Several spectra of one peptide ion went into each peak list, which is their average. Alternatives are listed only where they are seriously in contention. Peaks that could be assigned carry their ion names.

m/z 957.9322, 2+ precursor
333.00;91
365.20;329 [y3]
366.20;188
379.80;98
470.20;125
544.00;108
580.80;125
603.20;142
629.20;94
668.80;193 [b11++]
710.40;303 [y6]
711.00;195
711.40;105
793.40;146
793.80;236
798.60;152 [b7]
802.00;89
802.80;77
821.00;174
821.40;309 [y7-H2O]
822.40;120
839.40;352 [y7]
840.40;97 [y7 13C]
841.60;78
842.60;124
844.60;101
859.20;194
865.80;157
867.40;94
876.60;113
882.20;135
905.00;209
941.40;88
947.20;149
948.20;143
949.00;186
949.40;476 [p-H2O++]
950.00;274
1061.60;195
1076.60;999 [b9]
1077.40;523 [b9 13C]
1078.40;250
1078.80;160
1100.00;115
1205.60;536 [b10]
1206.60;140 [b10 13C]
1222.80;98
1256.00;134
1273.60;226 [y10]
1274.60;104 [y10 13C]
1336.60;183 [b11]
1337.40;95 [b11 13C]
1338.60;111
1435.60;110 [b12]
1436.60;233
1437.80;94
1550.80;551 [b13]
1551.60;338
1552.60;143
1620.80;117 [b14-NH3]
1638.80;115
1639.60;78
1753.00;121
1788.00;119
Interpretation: LAEQAERYDEMVDSMK, confident
Modified residues: none; Chemical formula: C79H127N21O30S2; Backbone bonds with an ion: 7 of 15; Residues whose order the peaks leave open: L1-E6, Y8-D9, S14-K16

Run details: Species of origin: Danio rerio. Fragmented using CID. Expect fragment mass errors of up to 0.5 m/z.